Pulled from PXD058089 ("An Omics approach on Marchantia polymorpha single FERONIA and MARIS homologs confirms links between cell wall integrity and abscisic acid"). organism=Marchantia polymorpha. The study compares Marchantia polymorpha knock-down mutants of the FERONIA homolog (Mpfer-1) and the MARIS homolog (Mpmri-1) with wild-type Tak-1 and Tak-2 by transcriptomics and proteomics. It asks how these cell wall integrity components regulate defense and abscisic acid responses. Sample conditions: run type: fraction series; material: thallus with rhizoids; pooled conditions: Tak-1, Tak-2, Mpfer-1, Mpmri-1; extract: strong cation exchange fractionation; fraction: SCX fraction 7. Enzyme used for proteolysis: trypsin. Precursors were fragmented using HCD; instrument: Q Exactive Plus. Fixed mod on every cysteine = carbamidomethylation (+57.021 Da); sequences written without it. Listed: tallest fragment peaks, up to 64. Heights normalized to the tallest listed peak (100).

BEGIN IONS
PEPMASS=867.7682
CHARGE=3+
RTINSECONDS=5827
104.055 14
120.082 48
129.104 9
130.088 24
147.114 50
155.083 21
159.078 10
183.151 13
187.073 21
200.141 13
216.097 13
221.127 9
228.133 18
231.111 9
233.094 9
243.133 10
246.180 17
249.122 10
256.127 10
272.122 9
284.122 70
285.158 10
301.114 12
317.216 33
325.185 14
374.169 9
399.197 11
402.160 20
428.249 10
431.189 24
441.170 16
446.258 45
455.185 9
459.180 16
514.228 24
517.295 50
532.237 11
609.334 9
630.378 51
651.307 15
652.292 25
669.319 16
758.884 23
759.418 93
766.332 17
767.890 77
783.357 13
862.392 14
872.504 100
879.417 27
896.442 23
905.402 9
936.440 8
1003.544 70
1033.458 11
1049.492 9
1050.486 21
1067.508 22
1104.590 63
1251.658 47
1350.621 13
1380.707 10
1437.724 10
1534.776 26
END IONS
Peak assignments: 872.504: y8, 759.418: y7, 767.890: y14++, 1003.544: y9, 284.122: int(PGE), 1104.590: y10, 630.378: y6, 517.295: y5, 147.114: y1, 120.082: immonium F, 1251.658: y11, 446.258: y4, 317.216: y3, 879.417: b9-NH3, 1534.776: y14, 652.292: b7-NH3, 130.088: y1-NH3, 431.189: a5, 896.442: b9, 758.884: y14-H2O++, 1067.508: b11, 187.073: b2, 1050.486: b11-NH3, 402.160: b4, 228.133: int(IN), 246.180: y2, 766.332: b8-NH3, 669.319: b7, 459.180: b5, 441.170: b5-H2O, 651.307: b7-H2O, 325.185: int(PIN), 104.055: immonium M, 783.357: b8, 1350.621: b14, 216.097: int(NT), 301.114: b3, 532.237: int(PGEFT), 399.197: int(NIGN), 249.122: int(FT), 159.078: a2, 256.127: int(TGP), 243.133: int(LE), 1380.707: y12, 1437.724: y13, 428.249: y4-H2O, 272.122: int(AEA), 1049.492: b11-H2O, 231.111: int(FT-H2O), 233.094: int(TM), 374.169: int(MLE), 609.334: int(PINIGN), 221.127: int(FT-CO), 936.440: b10-NH3
Interpretation: GENTGPINIGNPGEFTMLELAEAVK
Conf.: very high
Could also be: none in contention
Molecular formula: C113H181N29O39S; Calculated mass: 2600.2792 Da; Mass error: +1.4 ppm; Order taken from the database: G1-E2, P6-I7, G10-N11